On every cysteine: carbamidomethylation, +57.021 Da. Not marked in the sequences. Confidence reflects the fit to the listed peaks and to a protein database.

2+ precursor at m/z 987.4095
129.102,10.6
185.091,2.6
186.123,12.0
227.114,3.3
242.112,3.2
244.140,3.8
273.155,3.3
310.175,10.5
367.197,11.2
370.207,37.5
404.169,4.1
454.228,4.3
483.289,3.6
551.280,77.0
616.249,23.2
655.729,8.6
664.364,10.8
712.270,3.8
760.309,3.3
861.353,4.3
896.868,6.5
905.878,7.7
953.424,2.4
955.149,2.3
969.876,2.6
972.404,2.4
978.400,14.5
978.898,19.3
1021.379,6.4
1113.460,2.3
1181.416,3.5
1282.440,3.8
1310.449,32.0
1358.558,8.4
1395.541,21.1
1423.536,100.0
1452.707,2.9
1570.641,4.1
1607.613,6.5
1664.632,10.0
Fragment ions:
mz,ion
310.175,y2 +KY
367.197,y3 +G
454.228,y4 +S
551.280,y5 +P
664.364,y6 +L
953.424,y8 +CE
1113.460,y9 +C
1358.558,y12 +GST
1570.641,y14 +PD
244.140,b2 +SR
404.169,b3 +C
616.249,b5 +PD
760.309,b7 +GS
861.353,b8 +T
1021.379,b9 +C
1181.416,b10 +C
1310.449,b11 +E
655.729,b11++
1423.536,b12 +L
712.270,b12++
1607.613,b14 +PS
1664.632,b15 +G
896.868,b16++ +K
227.114,b2-NH3
1395.541,a12
978.400,parent-H2O++
978.898,parent-NH3++
185.091,internal PS
186.123,internal GK
242.112,internal PSG
273.155,internal SGK
370.207,internal PSGK
Leading candidate: SRCPDGSTCCELPSGKY
Posterior probability: 99%
Formula: C78H124N24O30S3
Precursor error: -1.7 ppm
Share of listed intensity explained: 93%
Bonds covered: 13 of 16
Protein: Progranulin (GRN, P28799)
Protein positions: 213-229
Taxon: Homo sapiens
Order not fixed by the main ion series: S1-R2, P4-D5, G6-S7

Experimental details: This sample is of Homo sapiens origin. The data were collected using HCD fragmentation.